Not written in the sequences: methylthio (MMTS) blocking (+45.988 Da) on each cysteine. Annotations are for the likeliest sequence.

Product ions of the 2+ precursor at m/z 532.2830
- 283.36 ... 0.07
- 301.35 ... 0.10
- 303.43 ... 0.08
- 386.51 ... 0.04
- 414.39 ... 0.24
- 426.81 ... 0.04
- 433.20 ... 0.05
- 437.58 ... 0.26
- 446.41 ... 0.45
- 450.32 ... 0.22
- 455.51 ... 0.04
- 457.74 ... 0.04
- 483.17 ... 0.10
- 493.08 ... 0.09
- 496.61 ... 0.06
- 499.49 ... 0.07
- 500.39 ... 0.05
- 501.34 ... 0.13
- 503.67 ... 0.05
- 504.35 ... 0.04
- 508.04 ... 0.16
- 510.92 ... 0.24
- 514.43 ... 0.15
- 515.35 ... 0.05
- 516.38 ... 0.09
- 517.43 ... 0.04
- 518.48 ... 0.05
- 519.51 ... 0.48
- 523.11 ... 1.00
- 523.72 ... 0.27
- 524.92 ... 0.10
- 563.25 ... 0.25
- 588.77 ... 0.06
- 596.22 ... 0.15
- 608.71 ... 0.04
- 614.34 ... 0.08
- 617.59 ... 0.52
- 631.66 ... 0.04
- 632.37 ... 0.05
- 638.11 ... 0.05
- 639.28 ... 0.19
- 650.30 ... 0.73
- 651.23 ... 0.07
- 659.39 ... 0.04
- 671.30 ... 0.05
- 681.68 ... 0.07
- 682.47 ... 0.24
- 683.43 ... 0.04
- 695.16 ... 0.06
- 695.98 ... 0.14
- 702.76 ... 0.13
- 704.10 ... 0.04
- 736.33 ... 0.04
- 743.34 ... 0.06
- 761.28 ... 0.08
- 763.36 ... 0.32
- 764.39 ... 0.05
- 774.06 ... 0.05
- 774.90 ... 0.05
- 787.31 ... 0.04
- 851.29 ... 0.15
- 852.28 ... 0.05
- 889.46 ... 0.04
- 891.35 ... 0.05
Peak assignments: 303.43 y2 | 450.32 y3 | 563.25 y4 | 650.30 y5 | 763.36 y6 | 446.41 y7^2+ | 301.35 b3 | 414.39 b4 | 501.34 b5 | 614.34 b6 | 889.46 b8 | 632.37 y5-18 | 523.11 parent-18^2+ | 651.23 y5 13C | 764.39 y6 13C
ID: ATQLSLM(+15.99)QR, 99%
PTMs: oxidation on M7 | Formula: C43H78N14O15S | Monoisotopic mass: 1062.5492 Da | Precursor error: +2.1 ppm | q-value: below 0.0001 | Species: Bemisia tabaci | Measured neutral mass: 1062.551 Da

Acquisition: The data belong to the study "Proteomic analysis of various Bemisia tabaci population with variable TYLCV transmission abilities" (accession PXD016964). Organism: Bemisia tabaci. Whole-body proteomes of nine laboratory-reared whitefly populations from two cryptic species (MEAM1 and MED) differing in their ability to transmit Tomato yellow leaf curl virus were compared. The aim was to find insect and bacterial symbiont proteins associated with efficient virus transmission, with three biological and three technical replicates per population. Proteins were digested with trypsin. The measurements were made on LTQ Orbitrap Velos. Fragment masses are of low resolution, good to about 0.5 m/z.